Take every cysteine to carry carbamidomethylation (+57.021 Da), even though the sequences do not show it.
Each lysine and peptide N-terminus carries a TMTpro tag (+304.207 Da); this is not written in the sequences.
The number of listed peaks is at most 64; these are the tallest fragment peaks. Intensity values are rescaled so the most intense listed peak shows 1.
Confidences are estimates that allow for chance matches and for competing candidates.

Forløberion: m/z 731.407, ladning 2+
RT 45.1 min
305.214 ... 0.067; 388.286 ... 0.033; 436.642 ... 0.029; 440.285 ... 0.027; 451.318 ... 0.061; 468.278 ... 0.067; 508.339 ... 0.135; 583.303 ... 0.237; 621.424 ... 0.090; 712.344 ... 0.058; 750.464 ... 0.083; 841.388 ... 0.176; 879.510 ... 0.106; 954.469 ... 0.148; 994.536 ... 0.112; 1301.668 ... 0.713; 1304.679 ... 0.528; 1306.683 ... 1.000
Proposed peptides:
1. YDEELGK: 99%
Modified residues: only the fixed ones
Chemical formula: C53[13C]14H106N10[15N]4O21
Monoisotopic mass: 1460.8008 Da
Share of listed intensity explained: 37%
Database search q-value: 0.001
Measured neutral mass: 1460.799 Da
Order not shown by the fragments: none
Assigned peaks:
305.214 tag ion
440.285 a1
451.318 y1
468.278 b1
508.339 y2
583.303 b2
621.424 y3
712.344 b3
750.464 y4
841.388 b4
879.510 y5
954.469 b5
994.536 y6

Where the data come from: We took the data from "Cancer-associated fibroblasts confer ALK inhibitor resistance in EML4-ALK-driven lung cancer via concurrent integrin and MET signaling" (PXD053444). Sample species: Homo sapiens. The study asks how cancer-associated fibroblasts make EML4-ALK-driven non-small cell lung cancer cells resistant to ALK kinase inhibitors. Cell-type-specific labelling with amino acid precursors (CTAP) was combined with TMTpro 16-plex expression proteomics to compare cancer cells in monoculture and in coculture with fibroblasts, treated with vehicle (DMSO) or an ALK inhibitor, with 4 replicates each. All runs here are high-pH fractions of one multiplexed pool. Proteolysis was carried out with trypsin. Instrument used: Q Exactive.